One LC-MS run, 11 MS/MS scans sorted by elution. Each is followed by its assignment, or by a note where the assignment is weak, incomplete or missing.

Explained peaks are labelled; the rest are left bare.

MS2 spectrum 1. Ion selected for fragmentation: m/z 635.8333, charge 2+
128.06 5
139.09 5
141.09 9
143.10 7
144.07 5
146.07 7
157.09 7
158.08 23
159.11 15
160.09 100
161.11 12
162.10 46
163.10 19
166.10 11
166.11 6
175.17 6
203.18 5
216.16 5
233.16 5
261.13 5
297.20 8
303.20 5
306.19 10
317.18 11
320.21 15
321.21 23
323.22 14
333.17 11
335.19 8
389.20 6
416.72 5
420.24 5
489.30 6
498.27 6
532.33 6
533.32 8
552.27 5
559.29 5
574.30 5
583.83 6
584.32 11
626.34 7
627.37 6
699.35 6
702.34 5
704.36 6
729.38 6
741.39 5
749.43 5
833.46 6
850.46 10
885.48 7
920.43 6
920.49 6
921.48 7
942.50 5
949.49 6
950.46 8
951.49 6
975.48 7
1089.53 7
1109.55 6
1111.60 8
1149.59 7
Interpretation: none found

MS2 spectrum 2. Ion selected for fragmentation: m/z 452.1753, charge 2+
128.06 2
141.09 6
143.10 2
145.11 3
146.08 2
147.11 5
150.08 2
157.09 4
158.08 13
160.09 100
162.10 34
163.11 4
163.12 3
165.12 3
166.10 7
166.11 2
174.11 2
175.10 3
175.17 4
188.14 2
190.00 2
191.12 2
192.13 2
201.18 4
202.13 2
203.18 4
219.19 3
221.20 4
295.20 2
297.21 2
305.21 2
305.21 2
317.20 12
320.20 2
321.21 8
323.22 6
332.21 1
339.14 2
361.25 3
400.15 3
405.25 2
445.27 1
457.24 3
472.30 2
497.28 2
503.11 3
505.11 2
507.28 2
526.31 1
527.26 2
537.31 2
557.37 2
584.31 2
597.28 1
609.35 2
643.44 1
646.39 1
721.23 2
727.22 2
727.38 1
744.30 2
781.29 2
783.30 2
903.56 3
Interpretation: none found

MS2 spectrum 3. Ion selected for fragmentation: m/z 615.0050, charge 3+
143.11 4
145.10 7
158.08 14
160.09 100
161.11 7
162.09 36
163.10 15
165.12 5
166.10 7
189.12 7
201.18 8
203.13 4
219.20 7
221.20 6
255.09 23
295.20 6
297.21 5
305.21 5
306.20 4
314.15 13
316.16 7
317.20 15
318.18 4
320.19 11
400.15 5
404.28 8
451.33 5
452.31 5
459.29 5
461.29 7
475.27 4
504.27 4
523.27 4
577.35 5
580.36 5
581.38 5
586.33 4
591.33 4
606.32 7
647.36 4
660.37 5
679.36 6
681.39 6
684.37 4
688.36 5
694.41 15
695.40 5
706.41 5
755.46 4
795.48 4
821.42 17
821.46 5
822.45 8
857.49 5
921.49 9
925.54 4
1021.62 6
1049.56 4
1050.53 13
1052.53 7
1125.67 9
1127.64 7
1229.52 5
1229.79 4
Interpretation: unidentified

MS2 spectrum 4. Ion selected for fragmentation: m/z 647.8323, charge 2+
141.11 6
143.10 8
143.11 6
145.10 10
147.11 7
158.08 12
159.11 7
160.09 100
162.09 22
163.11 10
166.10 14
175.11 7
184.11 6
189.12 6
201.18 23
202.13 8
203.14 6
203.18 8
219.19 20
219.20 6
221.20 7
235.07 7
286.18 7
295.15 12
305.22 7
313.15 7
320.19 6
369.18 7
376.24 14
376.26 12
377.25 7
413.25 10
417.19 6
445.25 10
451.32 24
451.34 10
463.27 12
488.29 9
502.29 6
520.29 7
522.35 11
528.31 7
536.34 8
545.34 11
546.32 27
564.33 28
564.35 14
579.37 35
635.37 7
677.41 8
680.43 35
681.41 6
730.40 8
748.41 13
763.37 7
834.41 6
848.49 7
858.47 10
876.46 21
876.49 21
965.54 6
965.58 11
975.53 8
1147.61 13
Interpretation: no reliable match

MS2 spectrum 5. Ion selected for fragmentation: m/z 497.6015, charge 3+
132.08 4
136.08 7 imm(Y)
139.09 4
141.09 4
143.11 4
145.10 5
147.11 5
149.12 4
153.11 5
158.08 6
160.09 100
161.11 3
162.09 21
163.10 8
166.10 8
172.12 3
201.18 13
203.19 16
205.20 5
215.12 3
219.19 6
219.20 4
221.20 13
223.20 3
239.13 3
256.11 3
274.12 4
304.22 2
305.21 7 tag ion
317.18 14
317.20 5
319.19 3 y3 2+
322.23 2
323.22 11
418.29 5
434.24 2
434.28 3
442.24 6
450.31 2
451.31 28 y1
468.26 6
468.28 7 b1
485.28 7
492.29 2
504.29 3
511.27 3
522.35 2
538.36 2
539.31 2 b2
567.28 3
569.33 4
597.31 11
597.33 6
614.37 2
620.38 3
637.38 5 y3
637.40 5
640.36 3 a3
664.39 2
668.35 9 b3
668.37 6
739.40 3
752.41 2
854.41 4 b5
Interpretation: [+304.2054]-YAEDAEGK[+304.2054]
Confidence: weak
Lower-ranked matches: -

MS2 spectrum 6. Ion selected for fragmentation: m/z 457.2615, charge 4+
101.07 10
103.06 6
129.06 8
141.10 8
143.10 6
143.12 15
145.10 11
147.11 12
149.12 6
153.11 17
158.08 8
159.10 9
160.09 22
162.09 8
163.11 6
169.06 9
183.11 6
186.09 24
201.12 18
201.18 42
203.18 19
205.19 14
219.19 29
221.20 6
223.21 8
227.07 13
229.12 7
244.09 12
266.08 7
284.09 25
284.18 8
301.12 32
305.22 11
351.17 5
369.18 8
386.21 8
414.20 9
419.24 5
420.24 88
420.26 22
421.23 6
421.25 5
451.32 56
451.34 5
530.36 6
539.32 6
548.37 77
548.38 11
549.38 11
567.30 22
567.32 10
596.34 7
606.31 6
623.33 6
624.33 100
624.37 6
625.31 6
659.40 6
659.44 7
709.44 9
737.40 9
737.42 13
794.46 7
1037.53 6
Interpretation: unassigned

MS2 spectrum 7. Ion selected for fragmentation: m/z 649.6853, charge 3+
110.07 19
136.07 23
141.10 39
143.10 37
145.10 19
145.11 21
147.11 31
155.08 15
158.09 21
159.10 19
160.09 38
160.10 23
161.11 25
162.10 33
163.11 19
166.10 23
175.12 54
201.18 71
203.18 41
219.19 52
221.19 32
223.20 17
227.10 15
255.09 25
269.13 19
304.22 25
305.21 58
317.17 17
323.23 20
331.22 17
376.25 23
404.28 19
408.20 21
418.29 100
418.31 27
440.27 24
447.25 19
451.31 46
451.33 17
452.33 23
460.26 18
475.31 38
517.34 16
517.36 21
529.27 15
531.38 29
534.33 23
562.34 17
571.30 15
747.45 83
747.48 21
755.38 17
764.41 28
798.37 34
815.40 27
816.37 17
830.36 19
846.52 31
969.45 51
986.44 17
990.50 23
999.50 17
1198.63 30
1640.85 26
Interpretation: no reliable match

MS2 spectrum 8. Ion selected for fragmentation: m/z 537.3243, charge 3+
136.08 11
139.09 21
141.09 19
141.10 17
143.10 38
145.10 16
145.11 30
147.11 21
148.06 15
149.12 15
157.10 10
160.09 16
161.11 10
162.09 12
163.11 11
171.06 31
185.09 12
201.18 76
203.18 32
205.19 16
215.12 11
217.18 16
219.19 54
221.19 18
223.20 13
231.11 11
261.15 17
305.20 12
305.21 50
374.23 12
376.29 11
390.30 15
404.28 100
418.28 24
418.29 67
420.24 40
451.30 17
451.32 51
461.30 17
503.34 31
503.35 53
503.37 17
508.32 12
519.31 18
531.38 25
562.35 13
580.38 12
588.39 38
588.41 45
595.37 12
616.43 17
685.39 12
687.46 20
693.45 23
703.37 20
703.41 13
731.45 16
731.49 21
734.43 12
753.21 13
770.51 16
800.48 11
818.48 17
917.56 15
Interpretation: no confident match

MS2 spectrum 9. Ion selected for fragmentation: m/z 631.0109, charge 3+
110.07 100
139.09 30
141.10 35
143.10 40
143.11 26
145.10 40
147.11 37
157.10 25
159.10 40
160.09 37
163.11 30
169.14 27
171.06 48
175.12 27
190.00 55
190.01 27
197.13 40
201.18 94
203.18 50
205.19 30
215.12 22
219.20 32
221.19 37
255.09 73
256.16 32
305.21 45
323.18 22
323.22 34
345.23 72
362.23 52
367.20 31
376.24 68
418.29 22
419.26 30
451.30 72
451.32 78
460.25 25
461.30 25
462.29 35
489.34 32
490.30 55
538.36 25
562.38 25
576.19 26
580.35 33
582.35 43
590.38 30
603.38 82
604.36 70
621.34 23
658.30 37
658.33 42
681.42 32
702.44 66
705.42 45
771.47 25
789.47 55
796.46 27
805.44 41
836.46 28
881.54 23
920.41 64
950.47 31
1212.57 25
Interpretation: not identified

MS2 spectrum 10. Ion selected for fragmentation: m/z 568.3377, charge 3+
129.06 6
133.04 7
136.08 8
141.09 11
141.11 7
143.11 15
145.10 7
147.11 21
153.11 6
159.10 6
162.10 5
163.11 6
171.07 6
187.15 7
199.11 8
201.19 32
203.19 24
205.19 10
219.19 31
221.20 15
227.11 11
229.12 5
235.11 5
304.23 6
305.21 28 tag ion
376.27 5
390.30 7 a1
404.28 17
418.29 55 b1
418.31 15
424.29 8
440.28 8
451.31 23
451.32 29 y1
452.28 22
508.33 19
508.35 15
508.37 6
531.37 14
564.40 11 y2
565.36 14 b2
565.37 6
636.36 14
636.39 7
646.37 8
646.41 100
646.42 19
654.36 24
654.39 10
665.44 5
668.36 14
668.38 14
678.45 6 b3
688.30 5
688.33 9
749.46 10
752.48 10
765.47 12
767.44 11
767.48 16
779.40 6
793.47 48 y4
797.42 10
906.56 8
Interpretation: [+304.2054]-LFLTMDNLK[+304.2054]
Confidence: moderate
Lower-ranked matches: -

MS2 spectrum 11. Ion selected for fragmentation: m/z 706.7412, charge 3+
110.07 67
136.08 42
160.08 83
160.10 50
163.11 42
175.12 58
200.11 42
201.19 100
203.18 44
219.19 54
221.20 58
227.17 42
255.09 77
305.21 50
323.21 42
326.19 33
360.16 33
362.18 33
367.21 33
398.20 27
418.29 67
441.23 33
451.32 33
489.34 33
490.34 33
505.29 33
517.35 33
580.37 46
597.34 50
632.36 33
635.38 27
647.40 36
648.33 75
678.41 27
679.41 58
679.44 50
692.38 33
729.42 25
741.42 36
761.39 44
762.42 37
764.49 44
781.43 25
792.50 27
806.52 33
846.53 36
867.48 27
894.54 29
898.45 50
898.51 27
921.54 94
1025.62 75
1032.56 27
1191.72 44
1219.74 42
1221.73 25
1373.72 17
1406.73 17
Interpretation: not identified

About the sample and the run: In terms of species, the sample is from Mus musculus. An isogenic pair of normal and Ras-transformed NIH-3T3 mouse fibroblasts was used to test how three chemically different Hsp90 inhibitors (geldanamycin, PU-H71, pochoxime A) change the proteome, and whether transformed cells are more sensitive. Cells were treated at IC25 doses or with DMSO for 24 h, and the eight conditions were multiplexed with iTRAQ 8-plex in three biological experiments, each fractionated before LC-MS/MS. Sample details: material: cultured fibroblast cells; time: 24 h treatment; medium: DMEM with 10% fetal bovine serum; mixed in run: normal NIH-3T3 and Ras-transformed NIH-3T3 cells treated with vehicle (DMSO), geldanamycin, PU-H71 or pochoxime A. Proteolysis: trypsin. Instrument: TripleTOF 5600.